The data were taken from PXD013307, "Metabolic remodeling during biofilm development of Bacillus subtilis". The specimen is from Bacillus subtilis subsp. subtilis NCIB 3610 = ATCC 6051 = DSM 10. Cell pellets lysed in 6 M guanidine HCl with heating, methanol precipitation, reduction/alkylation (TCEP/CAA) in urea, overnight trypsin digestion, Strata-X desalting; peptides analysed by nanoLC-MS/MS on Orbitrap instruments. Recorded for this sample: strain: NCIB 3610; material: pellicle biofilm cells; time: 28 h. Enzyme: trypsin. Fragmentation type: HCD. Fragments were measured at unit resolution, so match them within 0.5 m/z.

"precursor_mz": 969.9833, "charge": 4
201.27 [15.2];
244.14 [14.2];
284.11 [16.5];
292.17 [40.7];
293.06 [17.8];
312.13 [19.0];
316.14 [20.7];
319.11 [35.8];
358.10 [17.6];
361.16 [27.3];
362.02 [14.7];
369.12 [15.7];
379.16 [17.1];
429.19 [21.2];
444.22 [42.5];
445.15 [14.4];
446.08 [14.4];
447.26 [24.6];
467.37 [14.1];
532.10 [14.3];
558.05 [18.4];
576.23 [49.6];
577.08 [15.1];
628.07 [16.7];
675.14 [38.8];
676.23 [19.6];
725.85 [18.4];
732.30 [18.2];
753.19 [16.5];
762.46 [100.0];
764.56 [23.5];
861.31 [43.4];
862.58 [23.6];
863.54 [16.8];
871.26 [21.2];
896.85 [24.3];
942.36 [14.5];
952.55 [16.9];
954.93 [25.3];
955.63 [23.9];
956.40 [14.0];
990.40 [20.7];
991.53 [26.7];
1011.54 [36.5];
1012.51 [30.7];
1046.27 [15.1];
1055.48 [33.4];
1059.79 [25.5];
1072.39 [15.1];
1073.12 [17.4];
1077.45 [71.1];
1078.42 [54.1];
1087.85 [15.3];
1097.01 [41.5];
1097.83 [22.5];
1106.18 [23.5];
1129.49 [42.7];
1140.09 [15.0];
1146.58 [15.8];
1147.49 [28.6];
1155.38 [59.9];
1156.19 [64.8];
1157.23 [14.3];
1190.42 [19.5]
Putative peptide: AEKDPVLGYVVEVEHADGLSTVYQSLSEVSVEQGDK
Reliability: 0.99
Molecular formula: C169H266N42O62 | Calculated mass: 3875.8953 Da | Error: +2.3 ppm | Share of listed intensity explained: 47% | Backbone bonds with an ion: 15 of 35 | Measured neutral mass: 3875.904 Da
Peak annotations:
244.14	y2-H2O
312.13	b3-NH3
319.11	y3
429.19	y4-H2O
444.22	b4
445.15	b4 isotope
447.26	y4
576.23	y5
577.08	y5 isotope
675.14	y6
676.23	y6 isotope
753.19	b7
762.46	y7
861.31	y8
954.93	b18²⁺
990.40	y9
1011.54	b19²⁺
1055.48	b20²⁺ or b10-NH3
1072.39	b10
1077.45	y10
1078.42	y10 isotope
1155.38	b22²⁺
1190.42	y11